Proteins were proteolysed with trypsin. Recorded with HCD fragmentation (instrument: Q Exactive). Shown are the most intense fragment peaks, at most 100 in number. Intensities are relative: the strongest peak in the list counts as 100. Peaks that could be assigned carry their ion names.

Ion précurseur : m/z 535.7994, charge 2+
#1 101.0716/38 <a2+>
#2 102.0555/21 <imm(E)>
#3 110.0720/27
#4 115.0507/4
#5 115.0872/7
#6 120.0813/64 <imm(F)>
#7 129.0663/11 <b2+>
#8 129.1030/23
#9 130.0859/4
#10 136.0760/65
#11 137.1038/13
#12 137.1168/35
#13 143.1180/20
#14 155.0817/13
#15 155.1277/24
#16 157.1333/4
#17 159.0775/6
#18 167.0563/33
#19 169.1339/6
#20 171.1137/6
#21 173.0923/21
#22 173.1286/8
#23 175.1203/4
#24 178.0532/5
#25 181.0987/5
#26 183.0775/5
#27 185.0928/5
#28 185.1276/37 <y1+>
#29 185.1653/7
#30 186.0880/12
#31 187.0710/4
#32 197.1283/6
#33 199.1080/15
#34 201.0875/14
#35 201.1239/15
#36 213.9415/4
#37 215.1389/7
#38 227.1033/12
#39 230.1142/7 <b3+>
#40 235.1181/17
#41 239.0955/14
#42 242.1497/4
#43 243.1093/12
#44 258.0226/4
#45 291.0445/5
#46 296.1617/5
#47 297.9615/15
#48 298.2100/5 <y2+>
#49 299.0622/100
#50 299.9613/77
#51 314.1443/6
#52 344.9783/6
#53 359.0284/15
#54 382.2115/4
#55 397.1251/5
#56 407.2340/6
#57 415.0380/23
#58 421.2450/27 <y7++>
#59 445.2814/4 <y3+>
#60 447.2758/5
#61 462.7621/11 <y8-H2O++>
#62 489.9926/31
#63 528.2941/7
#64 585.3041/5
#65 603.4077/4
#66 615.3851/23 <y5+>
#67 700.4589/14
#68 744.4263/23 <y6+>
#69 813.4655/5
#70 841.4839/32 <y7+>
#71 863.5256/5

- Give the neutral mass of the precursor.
  1069.584 Da, found by subtracting 1.00728 from the m/z and multiplying the difference by 2.

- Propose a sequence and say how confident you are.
  GATPEGIFLR[Label:13C(6)15N(4)] (high)

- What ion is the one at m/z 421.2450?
  mz=421.2450; ion=y7++; description=the last 7 residues (PEGIFLR), charge 2+

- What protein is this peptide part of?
  Golgi-specific brefeldin A-resistance guanine nucleotide exchange factor 1 (GBF1, Q92538, Homo sapiens), residues 908 to 917.

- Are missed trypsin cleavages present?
  The peptide contains none.

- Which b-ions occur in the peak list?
  b2 and b3.